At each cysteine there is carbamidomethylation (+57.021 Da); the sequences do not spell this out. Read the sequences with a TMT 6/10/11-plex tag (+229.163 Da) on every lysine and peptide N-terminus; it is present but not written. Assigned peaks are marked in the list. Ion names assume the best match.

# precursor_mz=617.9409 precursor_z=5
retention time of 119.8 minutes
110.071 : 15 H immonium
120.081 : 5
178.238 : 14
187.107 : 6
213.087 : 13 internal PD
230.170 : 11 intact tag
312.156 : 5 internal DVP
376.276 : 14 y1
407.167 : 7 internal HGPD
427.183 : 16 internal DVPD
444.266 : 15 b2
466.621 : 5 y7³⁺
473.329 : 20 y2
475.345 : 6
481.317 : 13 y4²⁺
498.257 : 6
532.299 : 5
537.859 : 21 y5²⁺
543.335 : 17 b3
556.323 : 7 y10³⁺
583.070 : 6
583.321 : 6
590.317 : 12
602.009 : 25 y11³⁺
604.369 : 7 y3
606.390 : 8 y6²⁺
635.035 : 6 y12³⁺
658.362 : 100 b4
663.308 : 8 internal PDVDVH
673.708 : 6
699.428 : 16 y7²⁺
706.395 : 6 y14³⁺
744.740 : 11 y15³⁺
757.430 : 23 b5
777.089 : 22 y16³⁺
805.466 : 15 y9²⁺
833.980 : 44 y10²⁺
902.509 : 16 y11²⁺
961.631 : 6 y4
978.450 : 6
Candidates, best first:
1) VDVDVPDVDVHGPDWHLKMPK, probability 99%
Mods: only the fixed ones; Elemental formula: C132[13C]12H224N31[15N]3O38S; Error: +0.2 ppm; Bond coverage: 17 of 20; From protein: AHNAK nucleoprotein (AHNAK, A0ABI8ARF9); Taxon: Felis catus; Measured neutral mass: 3084.668 Da; Order not fixed by the main ion series: V1-D2, V8-D9, P13-D14

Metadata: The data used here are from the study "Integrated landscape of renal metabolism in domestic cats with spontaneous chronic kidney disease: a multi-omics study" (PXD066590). Sampled organism(s): Felis catus. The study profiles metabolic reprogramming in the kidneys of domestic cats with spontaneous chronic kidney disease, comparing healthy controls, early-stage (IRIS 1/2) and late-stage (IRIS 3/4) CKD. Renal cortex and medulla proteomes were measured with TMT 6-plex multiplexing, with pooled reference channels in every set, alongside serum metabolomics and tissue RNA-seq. The enzyme used for digestion was trypsin. Which instrument? Orbitrap Fusion Lumos.